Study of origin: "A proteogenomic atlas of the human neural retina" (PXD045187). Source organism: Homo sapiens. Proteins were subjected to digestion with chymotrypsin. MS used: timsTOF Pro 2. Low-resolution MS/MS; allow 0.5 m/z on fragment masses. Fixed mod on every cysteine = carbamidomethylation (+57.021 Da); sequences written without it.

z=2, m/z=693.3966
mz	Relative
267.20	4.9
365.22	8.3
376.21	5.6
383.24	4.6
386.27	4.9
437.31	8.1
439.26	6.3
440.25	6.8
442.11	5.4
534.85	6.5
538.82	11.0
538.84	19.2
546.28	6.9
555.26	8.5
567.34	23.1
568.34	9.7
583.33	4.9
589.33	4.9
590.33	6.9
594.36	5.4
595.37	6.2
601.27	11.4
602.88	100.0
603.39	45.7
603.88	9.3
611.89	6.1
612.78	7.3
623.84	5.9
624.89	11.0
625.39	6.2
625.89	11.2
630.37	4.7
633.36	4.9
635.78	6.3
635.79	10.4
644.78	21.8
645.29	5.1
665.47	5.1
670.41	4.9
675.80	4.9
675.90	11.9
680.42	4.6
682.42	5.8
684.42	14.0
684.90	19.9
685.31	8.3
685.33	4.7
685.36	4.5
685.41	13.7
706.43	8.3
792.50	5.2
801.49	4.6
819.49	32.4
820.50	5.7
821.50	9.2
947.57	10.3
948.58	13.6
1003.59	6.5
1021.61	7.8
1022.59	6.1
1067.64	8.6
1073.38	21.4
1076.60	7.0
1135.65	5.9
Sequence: HNLKNVIKEKY
Estimated probability: 0.98
Modified residues: none; Molecular formula: C63H104N18O17; Bond coverage: 7 of 10; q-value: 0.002; Source protein: Alpha-enolase (ENO1, P06733); Species: Homo sapiens; Precursor neutral mass: 1384.779 Da; Residues whose order the peaks leave open: N2-L3, K4-V6
Annotation:
  365.22 b3
  439.26 y3
  538.84 b9²⁺
  567.34 y4
  568.34 y4+i
  589.33 b5-H2O
  590.33 b5-NH3
  602.88 b10²⁺
  624.89 y10²⁺
  680.42 y5
  684.42 precursor-H2O²⁺
  706.43 b6
  801.49 b7-H2O
  819.49 b7
  820.50 b7+i
  947.57 b8
  1003.59 y8-H2O
  1021.61 y8
  1022.59 y8+i
  1076.60 b9